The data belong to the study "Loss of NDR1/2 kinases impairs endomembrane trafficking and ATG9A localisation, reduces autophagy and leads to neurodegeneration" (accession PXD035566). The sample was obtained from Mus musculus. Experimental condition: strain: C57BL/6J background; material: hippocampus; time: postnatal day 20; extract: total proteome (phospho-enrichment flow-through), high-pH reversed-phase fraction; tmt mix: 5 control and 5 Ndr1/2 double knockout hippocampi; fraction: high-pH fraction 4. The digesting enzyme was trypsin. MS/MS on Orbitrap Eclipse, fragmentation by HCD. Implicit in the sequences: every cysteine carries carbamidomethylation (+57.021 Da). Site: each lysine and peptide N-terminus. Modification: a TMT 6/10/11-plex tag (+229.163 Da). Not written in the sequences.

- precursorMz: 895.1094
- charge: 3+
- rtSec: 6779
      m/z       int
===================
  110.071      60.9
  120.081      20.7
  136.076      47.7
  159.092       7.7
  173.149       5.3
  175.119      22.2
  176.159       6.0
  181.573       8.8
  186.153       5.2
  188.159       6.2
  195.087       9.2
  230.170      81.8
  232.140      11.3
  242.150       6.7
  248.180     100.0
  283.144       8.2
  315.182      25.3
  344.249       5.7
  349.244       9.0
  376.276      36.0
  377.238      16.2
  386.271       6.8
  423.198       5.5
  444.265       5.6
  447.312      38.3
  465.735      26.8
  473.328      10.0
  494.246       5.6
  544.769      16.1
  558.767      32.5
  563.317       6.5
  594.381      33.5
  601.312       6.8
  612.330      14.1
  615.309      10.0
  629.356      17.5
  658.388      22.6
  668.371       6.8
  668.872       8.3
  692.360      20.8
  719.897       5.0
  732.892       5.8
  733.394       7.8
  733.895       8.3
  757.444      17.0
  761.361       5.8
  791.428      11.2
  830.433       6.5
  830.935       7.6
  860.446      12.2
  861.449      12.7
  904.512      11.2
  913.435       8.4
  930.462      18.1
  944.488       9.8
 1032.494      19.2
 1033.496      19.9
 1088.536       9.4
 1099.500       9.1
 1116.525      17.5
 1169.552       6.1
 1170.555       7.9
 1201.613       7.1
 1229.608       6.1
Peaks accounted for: [(376.276, "y1+"), (447.312, "y2+"), (594.381, "y3+"), (757.444, "y4+"), (904.512, "y5+"), (386.271, "b1+"), (629.356, "b3+"), (315.182, "b3++"), (930.462, "b5+"), (465.735, "b5++"), (494.246, "b6++"), (1116.525, "b7+"), (558.767, "b7++"), (1229.608, "b8+"), (615.309, "b8++"), (761.361, "b10++"), (612.330, "b3-NH3+"), (913.435, "b5-NH3+"), (1099.500, "b7-NH3+"), (1088.536, "a7+"), (1201.613, "a8+"), (120.081, "imm F"), (136.076, "imm Y"), (159.092, "imm W"), (230.170, "whole tag")]
Putative peptide: RQDWDGELYENGSFYFAK (near certain, 99%)
PTMs: only the fixed ones
Monoisotopic mass: 2682.3120 Da
Mass error: -2.1 ppm
Cleavages seen: 12 of 17
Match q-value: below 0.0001
Protein match: N-acylneuraminate cytidylyltransferase (Cmas, Q99KK2)
Order taken from the database: Q2-D3, W4-D5, Y9-E10, N11-S13